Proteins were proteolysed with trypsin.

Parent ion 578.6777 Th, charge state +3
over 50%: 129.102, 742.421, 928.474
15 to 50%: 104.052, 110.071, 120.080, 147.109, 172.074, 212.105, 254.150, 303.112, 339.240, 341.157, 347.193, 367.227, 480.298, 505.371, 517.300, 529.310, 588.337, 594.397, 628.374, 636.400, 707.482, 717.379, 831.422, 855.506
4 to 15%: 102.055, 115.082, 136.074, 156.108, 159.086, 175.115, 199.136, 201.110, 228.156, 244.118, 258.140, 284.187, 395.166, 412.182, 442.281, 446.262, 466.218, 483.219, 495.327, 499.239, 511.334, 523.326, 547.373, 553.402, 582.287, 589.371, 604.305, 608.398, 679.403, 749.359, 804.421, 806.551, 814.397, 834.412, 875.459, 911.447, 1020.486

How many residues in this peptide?
17 residues in total.

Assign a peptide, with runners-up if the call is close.
  VKPVGIIVPNEAAVAEK, probability 0.99

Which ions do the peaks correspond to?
{"928.47": "y9", "129.10": "y1-H2O", "707.48": "b7", "594.40": "b6", "831.42": "y8", "717.38": "y7", "347.19": "y3", "588.34": "y6", "254.15": "internal-PVG", "517.30": "y5", "483.22": "internal-PNEAA", "582.29": "internal-PNEAAV", "446.26": "y4", "412.18": "internal-PNEA", "102.06": "imm(E)", "806.55": "b8", "911.45": "y9-NH3", "814.40": "y8-NH3"}

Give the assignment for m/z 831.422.
The peak at m/z 831.422 belongs to y8, i.e. the last 8 residues (NEAAVAEK), charge 1+.

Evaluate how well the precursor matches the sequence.
The deviation from the calculated m/z of 578.6769 is +1.5 ppm.